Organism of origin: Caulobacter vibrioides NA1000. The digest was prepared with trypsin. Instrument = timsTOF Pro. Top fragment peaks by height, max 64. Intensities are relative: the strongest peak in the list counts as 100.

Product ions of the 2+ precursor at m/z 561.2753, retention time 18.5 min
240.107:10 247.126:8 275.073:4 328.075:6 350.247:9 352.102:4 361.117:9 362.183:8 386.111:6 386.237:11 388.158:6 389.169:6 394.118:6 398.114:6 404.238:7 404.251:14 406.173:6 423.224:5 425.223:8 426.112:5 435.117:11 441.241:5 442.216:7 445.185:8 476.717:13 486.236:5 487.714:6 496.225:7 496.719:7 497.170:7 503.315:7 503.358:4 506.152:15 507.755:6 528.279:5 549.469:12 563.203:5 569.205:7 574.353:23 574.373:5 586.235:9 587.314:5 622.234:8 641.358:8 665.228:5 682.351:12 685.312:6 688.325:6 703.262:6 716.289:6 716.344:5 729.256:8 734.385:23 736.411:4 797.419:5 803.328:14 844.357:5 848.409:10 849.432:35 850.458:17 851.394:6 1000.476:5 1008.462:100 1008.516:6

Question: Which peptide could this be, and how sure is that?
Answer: IC[Carbamidomethyl]NC[Carbamidomethyl]AVGTVK (99%)

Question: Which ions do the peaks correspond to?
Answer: y4-H2O = 386.237, b3 = 388.158, y4 = 404.251, int(NC[Carbamidomethyl]AV) = 445.185, y9-NH3^2 = 496.225, y5 = 503.315, y6 = 574.353, y7 = 734.385, y9 = 1008.462

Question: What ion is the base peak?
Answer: m/z 1008.462, ion y9, the last 9 residues (CNCAVGTVK), charge 1+.

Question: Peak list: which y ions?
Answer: y4, y5, y6, y7 and y9.

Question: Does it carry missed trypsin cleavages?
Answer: Missed sites: 0.